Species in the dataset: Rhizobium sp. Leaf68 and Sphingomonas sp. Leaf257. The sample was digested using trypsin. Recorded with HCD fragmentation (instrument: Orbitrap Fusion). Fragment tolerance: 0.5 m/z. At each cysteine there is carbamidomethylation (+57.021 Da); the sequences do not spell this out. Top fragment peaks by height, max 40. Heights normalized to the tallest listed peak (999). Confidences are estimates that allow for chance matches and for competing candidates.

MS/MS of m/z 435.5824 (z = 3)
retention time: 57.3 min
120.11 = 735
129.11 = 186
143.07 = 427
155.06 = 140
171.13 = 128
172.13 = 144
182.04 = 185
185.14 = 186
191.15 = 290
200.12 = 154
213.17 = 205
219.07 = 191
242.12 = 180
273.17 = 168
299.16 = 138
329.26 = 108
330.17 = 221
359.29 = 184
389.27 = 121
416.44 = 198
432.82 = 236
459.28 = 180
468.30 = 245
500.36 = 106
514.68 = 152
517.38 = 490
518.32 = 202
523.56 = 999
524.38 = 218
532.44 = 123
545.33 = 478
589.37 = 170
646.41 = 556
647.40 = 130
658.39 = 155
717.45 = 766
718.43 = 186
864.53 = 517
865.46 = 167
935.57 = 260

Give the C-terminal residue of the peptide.
Lysine, symbol K.

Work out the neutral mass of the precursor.
Subtract 1.00728 from the m/z and multiply the result by 3: 1303.725 Da.

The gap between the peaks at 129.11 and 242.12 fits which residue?
The gap comes to 113.01. The residue that fits is leucine or isoleucine (L/I), residue mass 113.08.

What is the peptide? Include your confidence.
AGIQAFAETLRK
Match probability: 99%

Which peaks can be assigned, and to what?
m/z 523.56: y(9)-H2O²⁺
m/z 717.45: y(6)
m/z 120.11: imm(F)
m/z 646.41: y(5)
m/z 864.53: y(7)
m/z 517.38: y(4)
m/z 935.57: y(8)
m/z 468.30: y(8)²⁺
m/z 432.82: y(7)²⁺
m/z 330.17: b(7)²⁺
m/z 518.32: y(4) iso1
m/z 416.44: y(3)
m/z 129.11: b(2)
m/z 718.43: y(6) iso1
m/z 359.29: y(6)²⁺
m/z 242.12: b(3)
m/z 459.28: y(8)-H2O²⁺
m/z 865.46: y(7) iso1
m/z 647.40: y(5) iso1
m/z 532.44: y(9)²⁺
m/z 500.36: y(4)-NH3

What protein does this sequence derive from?
SDR family oxidoreductase (N4G62_07895, A0ABU5LQC6, Sphingomonas sanguinis), residues 162 to 173.

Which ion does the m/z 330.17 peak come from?
The m/z 330.17 peak is b(7)²⁺, meaning the first 7 residues (AGIQAFA), charge 2+.